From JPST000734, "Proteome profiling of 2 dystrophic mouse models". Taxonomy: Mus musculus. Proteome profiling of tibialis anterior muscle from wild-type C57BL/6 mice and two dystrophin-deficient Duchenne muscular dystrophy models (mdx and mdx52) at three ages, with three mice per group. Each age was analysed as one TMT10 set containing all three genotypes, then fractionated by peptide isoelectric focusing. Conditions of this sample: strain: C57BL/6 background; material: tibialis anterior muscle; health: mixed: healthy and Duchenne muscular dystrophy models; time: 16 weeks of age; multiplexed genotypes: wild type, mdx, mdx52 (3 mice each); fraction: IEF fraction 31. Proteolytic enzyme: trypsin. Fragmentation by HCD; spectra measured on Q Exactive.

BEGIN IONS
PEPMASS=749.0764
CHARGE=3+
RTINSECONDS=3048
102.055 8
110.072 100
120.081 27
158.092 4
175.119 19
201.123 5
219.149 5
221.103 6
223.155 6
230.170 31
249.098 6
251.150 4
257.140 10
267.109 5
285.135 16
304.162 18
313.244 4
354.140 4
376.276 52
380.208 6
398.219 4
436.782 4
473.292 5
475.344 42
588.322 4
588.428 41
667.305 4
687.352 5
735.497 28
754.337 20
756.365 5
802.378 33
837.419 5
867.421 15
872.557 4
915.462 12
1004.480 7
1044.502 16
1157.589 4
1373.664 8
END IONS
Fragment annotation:
y1: 376.276
y2: 475.344
y3: 588.428
y4: 735.497
y5: 872.557
y5(2+): 436.782
b3: 687.352
b4: 802.378
b5: 915.462
b6: 1044.502
b7: 1157.589
b9: 1373.664
internal-LS: 201.123
internal-EH-H2O: 249.098
internal-HF-CO: 257.140
internal-EH: 267.109
internal-HF: 285.135
internal-SEH: 354.140
internal-HFL: 398.219
Imm-E: 102.055
Imm-H: 110.072
Imm-F: 120.081
whole tag: 230.170
Putative IDs:
  (tmt)-NDK(succ)DIELSEHFLVK(tmt), probability 90%
Modifications: a TMT 6/10/11-plex tag on the N-terminus, succinylation on K3 and a TMT 6/10/11-plex tag on K14
Monoisotopic mass: 2244.2044 Da
Intensity explained: 77%
From protein: Myomesin 2 (Myom2, Q14BI5)
Position in protein: 1381-1394
Measured neutral mass: 2244.207 Da
Stretches of unproven order: N1-K3, S8-E9